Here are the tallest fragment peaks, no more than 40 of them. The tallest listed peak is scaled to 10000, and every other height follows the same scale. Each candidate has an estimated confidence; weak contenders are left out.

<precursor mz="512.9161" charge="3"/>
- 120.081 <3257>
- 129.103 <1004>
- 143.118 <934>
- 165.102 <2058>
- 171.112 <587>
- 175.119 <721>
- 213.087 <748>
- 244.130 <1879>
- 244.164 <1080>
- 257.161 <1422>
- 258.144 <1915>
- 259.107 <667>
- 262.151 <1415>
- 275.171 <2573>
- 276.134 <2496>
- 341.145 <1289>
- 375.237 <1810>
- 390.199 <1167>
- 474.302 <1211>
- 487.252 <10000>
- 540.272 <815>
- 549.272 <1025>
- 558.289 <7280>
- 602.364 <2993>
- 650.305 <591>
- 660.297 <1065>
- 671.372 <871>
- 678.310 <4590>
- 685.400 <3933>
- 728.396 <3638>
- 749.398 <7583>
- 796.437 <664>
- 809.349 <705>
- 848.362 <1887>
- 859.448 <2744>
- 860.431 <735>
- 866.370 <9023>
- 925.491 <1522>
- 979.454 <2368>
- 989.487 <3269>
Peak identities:
129.103 y(1)-H2O
143.118 internal GI-CO
171.112 internal GI
213.087 internal PD
244.130 y(4) 2+
257.161 y(2)-H2O
258.144 y(2)-NH3
275.171 y(2)
341.145 internal PDQ
390.199 y(3)
487.252 y(4)
540.272 y(5)-H2O
549.272 b(4)
558.289 y(5)
660.297 b(5)-H2O
671.372 y(6)
678.310 b(5)
728.396 y(7)
809.349 b(6)
848.362 b(7)-H2O
859.448 y(8)
866.370 b(7)
979.454 b(8)
Match: KYQEEMGIAPDQK (very strong, 99%)
Modified residues: none | Formula: C66H105N17O23S | Precursor mass error: -1.6 ppm | Intensity explained: 62% | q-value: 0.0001 | Species: Trichoplusia ni | Order taken from the database: K1-E4, Q12-K13

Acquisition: The study covers Spodoptera frugiperda and Trichoplusia ni. Sample conditions: strain: High Five; material: cells; extract: tryptic peptides, high pH reversed-phase prefractionated; method: MaxQuant Andromeda peak list, HCD FTMS. Protease used: trypsin. Fragment m/z values are singly charged equivalents where a charge could be assigned, and as recorded otherwise.